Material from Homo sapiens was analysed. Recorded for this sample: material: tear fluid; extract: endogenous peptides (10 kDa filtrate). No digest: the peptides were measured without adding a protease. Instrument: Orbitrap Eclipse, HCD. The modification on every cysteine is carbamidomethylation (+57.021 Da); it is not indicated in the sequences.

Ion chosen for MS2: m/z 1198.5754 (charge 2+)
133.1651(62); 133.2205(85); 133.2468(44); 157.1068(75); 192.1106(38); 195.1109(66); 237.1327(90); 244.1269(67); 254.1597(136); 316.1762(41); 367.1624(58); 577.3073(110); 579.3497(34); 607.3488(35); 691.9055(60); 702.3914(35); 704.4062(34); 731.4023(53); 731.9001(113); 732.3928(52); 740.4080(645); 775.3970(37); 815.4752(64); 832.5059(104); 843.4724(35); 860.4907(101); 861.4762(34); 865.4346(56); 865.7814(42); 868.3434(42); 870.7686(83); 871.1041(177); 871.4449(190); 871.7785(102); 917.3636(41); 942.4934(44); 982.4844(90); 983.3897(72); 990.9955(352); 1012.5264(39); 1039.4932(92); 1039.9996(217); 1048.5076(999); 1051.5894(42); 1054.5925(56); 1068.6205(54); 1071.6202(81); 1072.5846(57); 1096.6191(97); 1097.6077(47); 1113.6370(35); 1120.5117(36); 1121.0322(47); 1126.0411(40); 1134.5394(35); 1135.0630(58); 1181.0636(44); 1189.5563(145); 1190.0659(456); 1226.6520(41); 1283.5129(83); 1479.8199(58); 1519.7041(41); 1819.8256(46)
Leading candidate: RPPPEGLLPRPPGDSGNQDDGPQ
Confidence: very likely
Molecular formula: C101H158N32O36
Monoisotopic mass: 2395.1516 Da
Intensity explained: 67%
Bond coverage: 9 of 22
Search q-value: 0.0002
Taxon: Homo sapiens
Measured neutral mass: 2395.136 Da
Peak assignments: 195.1109 = int. PP, 237.1327 = b2-NH3, 244.1269 = y2, 254.1597 = b2, 367.1624 = int. PPGD, 577.3073 = b5, 731.4023 = b14-H2O++, 731.9001 = b14-NH3++, 740.4080 = b14++, 775.3970 = b15-NH3++, 832.5059 = a8, 843.4724 = b8-NH3, 860.4907 = b8, 917.3636 = y9, 982.4844 = b19-NH3++, 990.9955 = b19++, 1039.4932 = b20-H2O++, 1039.9996 = b20-NH3++, 1048.5076 = b20++, 1096.6191 = b10-NH3, 1113.6370 = b10, 1120.5117 = y22++, 1189.5563 = prec-H2O++, 1190.0659 = prec-NH3++, 1283.5129 = y13, 1479.8199 = b14, 1819.8256 = y18